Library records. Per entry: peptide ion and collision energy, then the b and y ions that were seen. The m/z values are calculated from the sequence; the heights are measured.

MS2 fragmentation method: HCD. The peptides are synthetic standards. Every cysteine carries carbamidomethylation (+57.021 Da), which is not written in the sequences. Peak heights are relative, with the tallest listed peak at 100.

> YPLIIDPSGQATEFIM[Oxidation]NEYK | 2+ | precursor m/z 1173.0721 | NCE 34
mass = 147.113; int = 9; ann = y(1)
mass = 261.123; int = 85; ann = b(2)
mass = 310.176; int = 14; ann = y(2)
mass = 374.207; int = 100; ann = b(3)
mass = 487.292; int = 48; ann = b(4)
mass = 553.262; int = 7; ann = y(4)
mass = 600.376; int = 8; ann = b(5)
mass = 700.297; int = 14; ann = y(5)
mass = 715.403; int = 19; ann = b(6)
mass = 813.381; int = 8; ann = y(6)
mass = 960.450; int = 10; ann = y(7)
mass = 1089.492; int = 6; ann = y(8)
mass = 1190.540; int = 5; ann = y(9)
mass = 1385.695; int = 4; ann = b(13)
mass = 1630.742; int = 14; ann = y(14)

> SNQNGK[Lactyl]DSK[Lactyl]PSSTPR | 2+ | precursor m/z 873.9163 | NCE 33
mass = 175.119; int = 3; ann = y(1)
mass = 202.082; int = 7; ann = b(2)
mass = 272.172; int = 18; ann = y(2)
mass = 330.141; int = 6; ann = b(3)
mass = 373.219; int = 8; ann = y(3)
mass = 422.730; int = 1; ann = y(7) 2+
mass = 444.184; int = 3; ann = b(4)
mass = 460.251; int = 5; ann = y(4)
mass = 501.205; int = 4; ann = b(5)
mass = 547.283; int = 5; ann = y(5)
mass = 552.252; int = 1; ann = b(9) 2+
mass = 623.817; int = 1; ann = y(10) 2+
mass = 644.294; int = 2; ann = b(11) 2+
mass = 644.336; int = 100; ann = y(6)
mass = 652.328; int = 1; ann = y(11) 2+
mass = 701.321; int = 2; ann = b(6)
mass = 738.334; int = 1; ann = b(13) 2+
mass = 773.379; int = 1; ann = y(13) 2+
mass = 816.348; int = 1; ann = b(7)
mass = 830.400; int = 1; ann = y(14) 2+
mass = 844.452; int = 12; ann = y(7)
mass = 903.380; int = 1; ann = b(8)
mass = 931.484; int = 26; ann = y(8)
mass = 1046.511; int = 35; ann = y(9)
mass = 1103.496; int = 1; ann = b(9)
mass = 1246.627; int = 7; ann = y(10)
mass = 1303.649; int = 19; ann = y(11)
mass = 1417.692; int = 14; ann = y(12)
mass = 1545.750; int = 1; ann = y(13)

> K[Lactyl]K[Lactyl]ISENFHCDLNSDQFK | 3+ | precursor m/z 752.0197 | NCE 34
mass = 147.113; int = 69; ann = y(1)
mass = 201.123; int = 30; ann = b(2) 2+
mass = 294.181; int = 54; ann = y(2)
mass = 401.239; int = 100; ann = b(2)
mass = 422.240; int = 19; ann = y(3)
mass = 514.324; int = 50; ann = b(3)
mass = 537.267; int = 11; ann = y(4)
mass = 624.299; int = 14; ann = y(5)
mass = 705.809; int = 21; ann = y(11) 2+
mass = 730.398; int = 8; ann = b(5)
mass = 738.342; int = 19; ann = y(6)
mass = 844.441; int = 10; ann = b(6)
mass = 851.426; int = 24; ann = y(7)
mass = 966.453; int = 58; ann = y(8)

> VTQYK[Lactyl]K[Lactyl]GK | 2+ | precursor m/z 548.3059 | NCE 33
mass = 147.113; int = 8; ann = y(1)
mass = 201.123; int = 24; ann = b(2)
mass = 204.134; int = 22; ann = y(2)
mass = 302.687; int = 3; ann = y(4) 2+
mass = 329.182; int = 3; ann = b(3)
mass = 384.219; int = 4; ann = y(5) 2+
mass = 404.250; int = 59; ann = y(3)
mass = 448.248; int = 7; ann = y(6) 2+
mass = 492.245; int = 9; ann = b(4)
mass = 498.772; int = 18; ann = y(7) 2+
mass = 604.366; int = 53; ann = y(4)
mass = 692.361; int = 2; ann = b(5)
mass = 767.430; int = 100; ann = y(5)
mass = 895.488; int = 52; ann = y(6)
mass = 996.536; int = 40; ann = y(7)

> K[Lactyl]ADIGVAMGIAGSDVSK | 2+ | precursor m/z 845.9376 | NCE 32
mass = 147.113; int = 6; ann = y(1)
mass = 234.145; int = 16; ann = y(2)
mass = 272.160; int = 33; ann = b(2)
mass = 333.213; int = 14; ann = y(3)
mass = 387.187; int = 100; ann = b(3)
mass = 448.240; int = 4; ann = y(4)
mass = 500.271; int = 12; ann = b(4)
mass = 535.272; int = 3; ann = y(5)
mass = 550.294; int = 2; ann = b(11) 2+
mass = 557.293; int = 10; ann = b(5)
mass = 592.294; int = 17; ann = y(6)
mass = 596.306; int = 2; ann = y(13) 2+
mass = 622.321; int = 1; ann = b(13) 2+
mass = 656.361; int = 8; ann = b(6)
mass = 663.331; int = 24; ann = y(7)
mass = 727.398; int = 1; ann = b(7)
mass = 729.369; int = 1; ann = b(15) 2+
mass = 776.415; int = 4; ann = y(8)
mass = 833.436; int = 17; ann = y(9)
mass = 858.439; int = 1; ann = b(8)
mass = 915.460; int = 1; ann = b(9)
mass = 964.477; int = 14; ann = y(10)
mass = 1028.544; int = 1; ann = b(10)
mass = 1035.514; int = 12; ann = y(11)
mass = 1134.582; int = 5; ann = y(12)
mass = 1156.603; int = 1; ann = b(12)
mass = 1191.604; int = 10; ann = y(13)
mass = 1304.688; int = 1; ann = y(14)
mass = 1419.715; int = 1; ann = y(15)
mass = 1490.752; int = 1; ann = y(16)

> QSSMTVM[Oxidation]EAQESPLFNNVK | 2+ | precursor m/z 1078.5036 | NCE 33
mass = 147.113; int = 30; ann = y(1)
mass = 216.098; int = 43; ann = b(2)
mass = 246.181; int = 10; ann = y(2)
mass = 303.130; int = 18; ann = b(3)
mass = 360.224; int = 14; ann = y(3)
mass = 474.267; int = 58; ann = y(4)
mass = 535.218; int = 8; ann = b(5)
mass = 621.336; int = 55; ann = y(5)
mass = 831.472; int = 100; ann = y(7)
mass = 918.504; int = 72; ann = y(8)
mass = 1047.547; int = 21; ann = y(9)
mass = 1175.605; int = 22; ann = y(10)
mass = 1246.643; int = 31; ann = y(11)
mass = 1375.685; int = 22; ann = y(12)
mass = 1522.721; int = 24; ann = y(13)

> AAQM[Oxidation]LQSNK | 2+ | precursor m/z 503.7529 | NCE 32
mass = 143.081; int = 100; ann = b(2)
mass = 147.113; int = 33; ann = y(1)
mass = 261.156; int = 15; ann = y(2)
mass = 271.140; int = 42; ann = b(3)
mass = 348.188; int = 88; ann = y(3)
mass = 368.687; int = 18; ann = y(6) 2+
mass = 418.175; int = 23; ann = b(4)
mass = 432.716; int = 24; ann = y(7) 2+
mass = 468.234; int = 27; ann = y(8) 2+
mass = 476.246; int = 41; ann = y(4)
mass = 531.260; int = 9; ann = b(5)
mass = 589.330; int = 61; ann = y(5)
mass = 659.318; int = 1; ann = b(6)
mass = 736.366; int = 96; ann = y(6)
mass = 864.424; int = 50; ann = y(7)
mass = 935.461; int = 5; ann = y(8)

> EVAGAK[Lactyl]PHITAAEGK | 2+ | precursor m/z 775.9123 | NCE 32
mass = 147.113; int = 15; ann = y(1)
mass = 204.134; int = 37; ann = y(2)
mass = 229.118; int = 20; ann = b(2)
mass = 300.155; int = 6; ann = b(3)
mass = 333.177; int = 7; ann = y(3)
mass = 357.177; int = 9; ann = b(4)
mass = 404.214; int = 13; ann = y(4)
mass = 413.725; int = 2; ann = y(8) 2+
mass = 428.214; int = 15; ann = b(5)
mass = 431.725; int = 1; ann = b(8) 2+
mass = 462.251; int = 7; ann = y(9) 2+
mass = 475.251; int = 8; ann = y(5)
mass = 488.267; int = 1; ann = b(9) 2+
mass = 562.309; int = 8; ann = y(10) 2+
mass = 574.309; int = 1; ann = b(11) 2+
mass = 576.299; int = 14; ann = y(6)
mass = 597.828; int = 8; ann = y(11) 2+
mass = 609.828; int = 1; ann = b(12) 2+
mass = 626.338; int = 22; ann = y(12) 2+
mass = 628.330; int = 10; ann = b(6)
mass = 661.857; int = 43; ann = y(13) 2+
mass = 689.383; int = 20; ann = y(7)
mass = 711.391; int = 8; ann = y(14) 2+
mass = 725.383; int = 1; ann = b(7)
mass = 826.442; int = 11; ann = y(8)
mass = 862.442; int = 6; ann = b(8)
mass = 923.495; int = 100; ann = y(9)
mass = 975.526; int = 6; ann = b(9)
mass = 1123.611; int = 15; ann = y(10)
mass = 1147.611; int = 1; ann = b(11)
mass = 1194.648; int = 3; ann = y(11)
mass = 1218.648; int = 2; ann = b(12)
mass = 1251.669; int = 18; ann = y(12)
mass = 1322.706; int = 15; ann = y(13)
mass = 1347.690; int = 3; ann = b(13)
mass = 1404.712; int = 1; ann = b(14)

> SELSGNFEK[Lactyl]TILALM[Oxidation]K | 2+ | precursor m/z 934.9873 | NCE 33
mass = 147.113; int = 16; ann = y(1)
mass = 217.082; int = 100; ann = b(2)
mass = 294.148; int = 41; ann = y(2)
mass = 330.166; int = 23; ann = b(3)
mass = 407.232; int = 38; ann = y(3)
mass = 417.198; int = 8; ann = b(4)
mass = 478.269; int = 55; ann = y(4)
mass = 588.262; int = 2; ann = b(6)
mass = 591.353; int = 39; ann = y(5)
mass = 704.438; int = 15; ann = y(6)
mass = 735.331; int = 11; ann = b(7)
mass = 805.485; int = 30; ann = y(7)
mass = 864.373; int = 3; ann = b(8)
mass = 1005.601; int = 26; ann = y(8)
mass = 1134.644; int = 23; ann = y(9)
mass = 1165.537; int = 2; ann = b(10)
mass = 1278.621; int = 2; ann = b(11)
mass = 1281.712; int = 18; ann = y(10)
mass = 1395.755; int = 5; ann = y(11)
mass = 1452.777; int = 12; ann = y(12)
mass = 1539.809; int = 11; ann = y(13)

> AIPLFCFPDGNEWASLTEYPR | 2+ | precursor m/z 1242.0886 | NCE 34
mass = 175.119; int = 27; ann = y(1)
mass = 185.128; int = 6; ann = b(2)
mass = 272.172; int = 38; ann = y(2)
mass = 282.181; int = 20; ann = b(3)
mass = 435.235; int = 23; ann = y(3)
mass = 564.278; int = 9; ann = y(4)
mass = 665.325; int = 25; ann = y(5)
mass = 778.409; int = 5; ann = y(6)
mass = 865.441; int = 29; ann = y(7)
mass = 936.479; int = 28; ann = y(8)
mass = 1122.558; int = 33; ann = y(9)
mass = 1251.600; int = 11; ann = y(10)
mass = 1365.643; int = 7; ann = y(11)
mass = 1422.665; int = 43; ann = y(12)
mass = 1537.692; int = 13; ann = y(13)
mass = 1634.745; int = 100; ann = y(14)
mass = 1781.813; int = 21; ann = y(15)
mass = 1941.844; int = 16; ann = y(16)

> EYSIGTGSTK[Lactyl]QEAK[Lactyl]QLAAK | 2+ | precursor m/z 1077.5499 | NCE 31
mass = 147.113; int = 100; ann = y(1)
mass = 218.150; int = 68; ann = y(2)
mass = 289.187; int = 88; ann = y(3)
mass = 293.113; int = 40; ann = b(2)
mass = 380.145; int = 96; ann = b(3)
mass = 402.271; int = 46; ann = y(4)
mass = 493.229; int = 14; ann = b(4)
mass = 530.330; int = 27; ann = y(5)
mass = 651.298; int = 4; ann = b(6)
mass = 680.378; int = 16; ann = y(11) 2+
mass = 708.320; int = 91; ann = b(7)
mass = 730.446; int = 57; ann = y(6)
mass = 801.483; int = 60; ann = y(7)
mass = 812.889; int = 37; ann = b(14) 2+
mass = 887.981; int = 14; ann = y(16) 2+
mass = 896.400; int = 25; ann = b(9)
mass = 930.525; int = 61; ann = y(8)
mass = 933.460; int = 9; ann = b(16) 2+
mass = 1013.029; int = 18; ann = y(18) 2+
mass = 1058.584; int = 99; ann = y(9)
mass = 1258.700; int = 35; ann = y(10)
mass = 1359.748; int = 17; ann = y(11)
mass = 1446.780; int = 16; ann = y(12)
mass = 1503.801; int = 27; ann = y(13)
mass = 1604.849; int = 66; ann = y(14)
mass = 1774.954; int = 36; ann = y(16)

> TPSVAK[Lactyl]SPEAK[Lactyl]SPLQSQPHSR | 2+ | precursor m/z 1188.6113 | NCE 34
mass = 175.119; int = 10; ann = y(1)
mass = 199.108; int = 27; ann = b(2)
mass = 262.151; int = 13; ann = y(2)
mass = 286.140; int = 20; ann = b(3)
mass = 385.208; int = 24; ann = b(4)
mass = 456.245; int = 35; ann = b(5)
mass = 496.263; int = 70; ann = y(4)
mass = 624.321; int = 15; ann = y(5)
mass = 656.361; int = 20; ann = b(6)
mass = 711.353; int = 22; ann = y(6)
mass = 743.393; int = 17; ann = b(7)
mass = 839.412; int = 17; ann = y(7)
mass = 1049.549; int = 69; ann = y(9)
mass = 1136.581; int = 75; ann = y(10)
mass = 1336.697; int = 32; ann = y(11)
mass = 1407.734; int = 31; ann = y(12)
mass = 1633.829; int = 100; ann = y(14)
mass = 1720.861; int = 53; ann = y(15)
mass = 1920.977; int = 15; ann = y(16)
mass = 1992.015; int = 9; ann = y(17)

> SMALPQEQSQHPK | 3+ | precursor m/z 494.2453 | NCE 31
mass = 147.113; int = 20; ann = y(1)
mass = 219.080; int = 33; ann = b(2)
mass = 244.166; int = 17; ann = y(2)
mass = 290.117; int = 19; ann = b(3)
mass = 381.224; int = 9; ann = y(3)
mass = 491.241; int = 8; ann = y(8) 2+
mass = 500.254; int = 1; ann = b(5)
mass = 539.767; int = 100; ann = y(9) 2+
mass = 596.309; int = 13; ann = y(10) 2+
mass = 596.315; int = 13; ann = y(5)
mass = 628.312; int = 2; ann = b(6)
mass = 631.828; int = 9; ann = y(11) 2+
mass = 697.348; int = 1; ann = y(12) 2+
mass = 724.374; int = 5; ann = y(6)
mass = 853.416; int = 13; ann = y(7)
mass = 981.475; int = 4; ann = y(8)
mass = 1078.528; int = 8; ann = y(9)